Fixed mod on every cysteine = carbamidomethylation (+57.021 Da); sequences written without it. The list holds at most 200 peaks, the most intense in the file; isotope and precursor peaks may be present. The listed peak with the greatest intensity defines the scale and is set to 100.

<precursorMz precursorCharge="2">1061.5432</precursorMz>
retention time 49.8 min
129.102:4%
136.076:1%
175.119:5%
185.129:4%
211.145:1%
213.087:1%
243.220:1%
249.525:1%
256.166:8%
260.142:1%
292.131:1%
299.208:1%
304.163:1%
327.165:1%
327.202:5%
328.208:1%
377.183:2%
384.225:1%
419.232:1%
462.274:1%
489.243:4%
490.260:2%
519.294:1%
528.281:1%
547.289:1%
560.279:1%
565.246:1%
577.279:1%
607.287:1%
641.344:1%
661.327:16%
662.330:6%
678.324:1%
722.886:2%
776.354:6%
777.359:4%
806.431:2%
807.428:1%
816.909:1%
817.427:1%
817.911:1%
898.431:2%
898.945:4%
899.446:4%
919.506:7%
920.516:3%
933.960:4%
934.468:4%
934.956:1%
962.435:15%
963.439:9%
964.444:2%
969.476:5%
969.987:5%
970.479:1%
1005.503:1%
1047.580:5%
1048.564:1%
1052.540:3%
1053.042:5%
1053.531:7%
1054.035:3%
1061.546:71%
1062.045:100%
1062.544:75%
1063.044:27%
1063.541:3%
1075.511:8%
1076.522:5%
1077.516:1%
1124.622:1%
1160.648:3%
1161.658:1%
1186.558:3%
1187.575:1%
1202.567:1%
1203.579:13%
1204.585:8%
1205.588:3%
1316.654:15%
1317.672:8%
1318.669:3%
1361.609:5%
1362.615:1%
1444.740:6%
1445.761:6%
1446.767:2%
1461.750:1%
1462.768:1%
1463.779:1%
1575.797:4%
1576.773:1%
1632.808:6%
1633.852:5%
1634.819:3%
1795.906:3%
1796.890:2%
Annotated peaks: 175.119 -> y1 | 304.163 -> y2 | 489.243 -> y4 | 560.279 -> y5 | 661.327 -> y6 | 662.330 -> y6 13C | 722.886 -> b12-17^2 | 776.354 -> y7 | 777.359 -> y7 13C | 806.431 -> b7 | 807.428 -> b7 13C | 817.427 -> b14^2 | 919.506 -> b8 | 920.516 -> b8 13C | 962.435 -> y8 | 963.439 -> y8 13C | 964.444 -> y8 13C2 | 1047.580 -> b9 | 1052.540 -> precursor-18^2 | 1053.042 -> precursor-17^2 | 1061.546 -> precursor^2 | 1062.045 -> precursor^2 13C | 1062.544 -> precursor^2 13C2 | 1063.044 -> precursor^2 13C3 | 1075.511 -> y9 | 1076.522 -> y9 13C | 1077.516 -> y9 13C2 | 1160.648 -> b10 | 1161.658 -> b10 13C | 1186.558 -> y10-17 | 1203.579 -> y10 | 1204.585 -> y10 13C | 1205.588 -> y10 13C2 | 1316.654 -> y11 | 1444.740 -> b12-17 | 1461.750 -> b12 | 1633.852 -> b14
Top candidate: GRGQ[+0.9840]RIHLQLWDTAGQER (80%); alternatively GR[+0.9840]GQRIHLQLWDTAGQER (5%)
Source protein: Ras-related protein Rab-27A (RAB27A, P51159) | Location: 63-80 | Precursor neutral mass: 2121.072 Da

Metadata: This one is from Homo sapiens. Dissociation method: HCD.